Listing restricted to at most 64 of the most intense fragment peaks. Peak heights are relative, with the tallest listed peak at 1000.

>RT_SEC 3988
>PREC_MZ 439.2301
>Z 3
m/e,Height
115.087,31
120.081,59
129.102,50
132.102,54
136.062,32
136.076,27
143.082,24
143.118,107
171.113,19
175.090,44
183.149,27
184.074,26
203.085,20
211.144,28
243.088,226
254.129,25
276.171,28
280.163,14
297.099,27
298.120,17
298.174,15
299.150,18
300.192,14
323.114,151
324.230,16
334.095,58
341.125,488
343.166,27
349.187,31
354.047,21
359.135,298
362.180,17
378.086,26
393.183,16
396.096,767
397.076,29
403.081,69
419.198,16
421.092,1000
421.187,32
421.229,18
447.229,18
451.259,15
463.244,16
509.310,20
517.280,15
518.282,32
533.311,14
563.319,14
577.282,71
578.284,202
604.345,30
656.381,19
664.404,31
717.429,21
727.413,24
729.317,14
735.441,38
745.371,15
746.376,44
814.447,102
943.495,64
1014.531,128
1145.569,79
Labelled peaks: 509.310 y4, 656.381 y5, 727.413 y6, 814.447 y7, 943.495 y8, 1014.531 y9, 1145.569 y10, 171.113 b2, 129.102 y1-H2O, 463.244 y8-H2O++, 143.118 a2, 120.081 immonium F
Call: AVMAESAFSFKK
Probability correct: 90%
Mods: none
Molecular formula: C60H94N14O17S
Bonds covered: 7 of 11
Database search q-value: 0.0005
From protein: COP9 signalosome complex subunit 8 (COPS8, Q99627)
Position in protein: 4-15
Stretches of unproven order: A1-V2, S9-K12

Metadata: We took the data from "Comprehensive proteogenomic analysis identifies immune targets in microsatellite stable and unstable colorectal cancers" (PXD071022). The sample comes from Homo sapiens. The sample: material: primary tumor tissue (colon); clinical group: gastrointestinal stromal tumor; extract: HLA class I peptides (W6/32 immunoprecipitation). No protease was used to prepare these peptides. Data were collected on Orbitrap Ascend.